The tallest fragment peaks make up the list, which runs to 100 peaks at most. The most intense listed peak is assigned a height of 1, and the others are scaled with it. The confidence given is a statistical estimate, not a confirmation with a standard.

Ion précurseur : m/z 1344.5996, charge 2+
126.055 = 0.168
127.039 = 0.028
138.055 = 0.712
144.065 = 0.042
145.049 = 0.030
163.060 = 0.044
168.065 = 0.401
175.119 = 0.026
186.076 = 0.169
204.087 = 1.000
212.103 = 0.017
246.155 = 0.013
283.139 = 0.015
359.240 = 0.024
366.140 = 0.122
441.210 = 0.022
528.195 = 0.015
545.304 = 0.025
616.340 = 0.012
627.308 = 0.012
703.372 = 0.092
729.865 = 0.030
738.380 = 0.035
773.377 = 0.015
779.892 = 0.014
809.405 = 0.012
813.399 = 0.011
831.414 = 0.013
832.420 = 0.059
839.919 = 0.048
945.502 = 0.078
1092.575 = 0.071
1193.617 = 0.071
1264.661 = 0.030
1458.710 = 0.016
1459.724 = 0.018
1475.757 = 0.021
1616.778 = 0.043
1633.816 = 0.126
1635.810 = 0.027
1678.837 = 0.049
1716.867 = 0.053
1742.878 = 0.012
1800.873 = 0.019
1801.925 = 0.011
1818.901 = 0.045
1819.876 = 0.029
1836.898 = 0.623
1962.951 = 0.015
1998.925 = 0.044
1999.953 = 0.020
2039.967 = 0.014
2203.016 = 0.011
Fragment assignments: {"138.055": "oxonium HexNAc fragment", "144.065": "oxonium HexNAc fragment", "168.065": "oxonium HexNAc-2H2O", "175.119": "y1", "186.076": "oxonium HexNAc-H2O", "204.087": "oxonium HexNAc", "212.103": "internal PN", "246.155": "y2", "283.139": "internal PNA", "359.240": "y3", "366.140": "oxonium HexHexNAc", "441.210": "b5", "528.195": "oxonium Hex2HexNAc", "545.304": "y5", "616.340": "y6", "703.372": "y7", "729.865": "y14-NH3 2+", "738.380": "y14 2+", "773.377": "y15-NH3 2+", "832.420": "y8", "945.502": "y9", "1092.575": "y10", "1193.617": "y11", "1264.661": "y12", "1458.710": "y14-NH3", "1459.724": "b15", "1475.757": "y14", "1633.816": "Y0", "1836.898": "Y1", "2039.967": "Y2"}
Shortlist:
- ASPN[+1054.3700]ATFLESAGEIAR: 0.90
Modifications: an N-glycan of composition HexNAc2Hex4 on N4
Calculated mass: 2687.1808 Da
Explained intensity: 84%
Cleavages seen: 12 of 15
Measured neutral mass: 2687.185 Da
Residues the ladder does not order: A1-S2, P3-N4, G12-E13

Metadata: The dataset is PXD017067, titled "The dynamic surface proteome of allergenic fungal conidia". Recorded for this sample: strain: CEA10; material: resting conidia. The peptides come from proteins digested with trypsin. MS/MS acquired on Q Exactive.